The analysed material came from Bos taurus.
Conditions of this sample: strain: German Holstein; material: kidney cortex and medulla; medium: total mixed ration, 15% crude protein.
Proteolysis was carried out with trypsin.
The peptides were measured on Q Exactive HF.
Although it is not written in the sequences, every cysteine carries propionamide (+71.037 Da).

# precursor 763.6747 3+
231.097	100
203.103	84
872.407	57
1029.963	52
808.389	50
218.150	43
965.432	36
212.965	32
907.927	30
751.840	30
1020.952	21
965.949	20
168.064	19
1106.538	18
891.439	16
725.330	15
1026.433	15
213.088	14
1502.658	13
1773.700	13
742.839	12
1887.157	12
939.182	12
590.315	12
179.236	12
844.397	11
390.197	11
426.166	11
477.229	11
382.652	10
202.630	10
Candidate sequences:
1. TEEDAGALSGDHSQATELSGDAK, probability 99%
Modifications: none
Precursor mass error: -0.8 ppm
Explained intensity: 76%
Cleavages seen: 12 of 22
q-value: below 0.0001
Protein's organism: Bos taurus
Neutral mass: 2288.002 Da
Labelled peaks: 218.15 is y2 | 390.20 is y4 | 477.23 is y5 | 590.32 is y6 | 891.44 is y9 | 1106.54 is y11 | 1502.66 is y15 | 751.84 is y15^2 | 808.39 is y16^2 | 872.41 is y18^2 | 907.93 is y19^2 | 965.43 is y20^2 | 1029.96 is y21^2 | 231.10 is b2 | 742.84 is y15-18^2 | 1020.95 is y21-18^2 | 213.09 is b2-18 | 203.10 is a2